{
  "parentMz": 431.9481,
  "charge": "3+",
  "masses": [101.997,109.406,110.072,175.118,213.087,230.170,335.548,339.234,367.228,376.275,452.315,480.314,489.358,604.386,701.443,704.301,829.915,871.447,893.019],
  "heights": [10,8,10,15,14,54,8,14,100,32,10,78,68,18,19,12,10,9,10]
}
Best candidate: (tmt)-HILPDLK(tmt)
Chance of being right: 99%
Modified residues: a TMT 6/10/11-plex tag on the N-terminus and a TMT 6/10/11-plex tag on K7
Error: +0.2 ppm
Intensity explained: 84%
Backbone bonds with an ion: 6 of 6
Protein match: Exportin-2 (CSE1L, P55060)
Position in protein: 464-470
Termini: one end was not made by the enzyme
Peak assignments:
y(1) 376.28
y(2) 489.36
y(3) 604.39
y(4) 701.44
b(1) 367.23
b(2) 480.31
a(1) 339.23
a(2) 452.32
internal PD 213.09
imm(H) 110.07
tag ion 230.17

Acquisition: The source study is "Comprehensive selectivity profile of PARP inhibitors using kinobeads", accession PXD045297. Origin (species): Homo sapiens. Conditions of this sample: material: lysate mix of HEK293, K-562, HepG2 cells and placenta; method: kinobeads pull-down, TMT labelled. The proteins were cleaved with trypsin.